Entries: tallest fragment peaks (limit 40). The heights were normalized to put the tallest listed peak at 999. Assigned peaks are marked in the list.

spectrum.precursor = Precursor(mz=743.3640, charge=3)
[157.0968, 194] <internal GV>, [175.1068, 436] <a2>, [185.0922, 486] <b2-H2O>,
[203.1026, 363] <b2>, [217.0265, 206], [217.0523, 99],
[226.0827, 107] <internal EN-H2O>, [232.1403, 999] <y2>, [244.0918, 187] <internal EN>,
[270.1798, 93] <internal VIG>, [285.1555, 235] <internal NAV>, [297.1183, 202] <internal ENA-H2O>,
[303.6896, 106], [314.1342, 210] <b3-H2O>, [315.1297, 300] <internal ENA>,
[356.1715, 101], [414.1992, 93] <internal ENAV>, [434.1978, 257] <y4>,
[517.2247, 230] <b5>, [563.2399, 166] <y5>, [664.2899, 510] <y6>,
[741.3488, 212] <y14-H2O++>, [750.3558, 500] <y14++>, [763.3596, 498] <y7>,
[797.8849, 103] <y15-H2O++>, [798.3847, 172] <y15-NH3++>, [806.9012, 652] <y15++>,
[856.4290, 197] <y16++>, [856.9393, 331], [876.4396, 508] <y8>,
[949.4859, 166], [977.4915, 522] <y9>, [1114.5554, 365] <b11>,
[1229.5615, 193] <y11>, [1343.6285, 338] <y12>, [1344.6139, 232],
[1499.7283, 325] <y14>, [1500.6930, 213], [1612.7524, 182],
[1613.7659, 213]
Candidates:
* TTENAVIGVNDHTLVTESDGR - confident
Mods: none | Formula: C91H150N28O37 | Precursor error: -0.7 ppm | Matched intensity: 84% | Bonds covered: 14 of 20 | Order not fixed by the main ion series: E3-A5, G8-V9, S18-D19, G20-R21

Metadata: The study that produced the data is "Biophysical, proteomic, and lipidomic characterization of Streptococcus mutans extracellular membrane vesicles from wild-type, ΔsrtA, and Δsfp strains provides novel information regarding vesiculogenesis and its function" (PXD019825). Species: Streptococcus mutans serotype C. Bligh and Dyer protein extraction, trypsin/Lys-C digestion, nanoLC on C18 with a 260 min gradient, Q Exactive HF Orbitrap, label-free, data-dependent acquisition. Experimental condition: material: cytoplasmic membrane; medium: Terleckyj defined medium; genotype: sfp deletion. The proteins were cleaved with trypsin. Measurements were performed with Q Exactive HF as the instrument.